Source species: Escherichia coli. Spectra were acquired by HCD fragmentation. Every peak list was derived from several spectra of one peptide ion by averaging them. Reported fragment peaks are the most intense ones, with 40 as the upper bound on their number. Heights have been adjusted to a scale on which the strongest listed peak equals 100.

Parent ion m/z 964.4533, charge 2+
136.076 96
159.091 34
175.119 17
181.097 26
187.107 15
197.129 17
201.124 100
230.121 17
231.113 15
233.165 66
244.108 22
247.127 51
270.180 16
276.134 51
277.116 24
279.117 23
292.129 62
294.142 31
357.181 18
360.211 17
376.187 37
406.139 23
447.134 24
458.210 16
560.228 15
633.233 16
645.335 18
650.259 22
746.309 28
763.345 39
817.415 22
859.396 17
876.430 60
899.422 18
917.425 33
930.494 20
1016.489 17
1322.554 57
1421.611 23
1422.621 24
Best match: SGM[Oxidation]NPFLLDSEDVFIDL 99%
PTMs: oxidation on M3; Chemical formula: C86H130N18O30S; Matched intensity: 35%; Bond coverage: 8 of 16; Taxon: Escherichia coli
Peak labels: 247.127 is y2; 360.211 is y3; 376.187 is int FID; 406.139 is b4; 447.134 is int DSED; 633.233 is b6-NH3; 650.259 is b6; 746.309 is b7-NH3; 763.345 is b7; 859.396 is b8-NH3; 876.430 is b8; 1322.554 is b12; 1421.611 is b13; 1422.621 is b13 iso1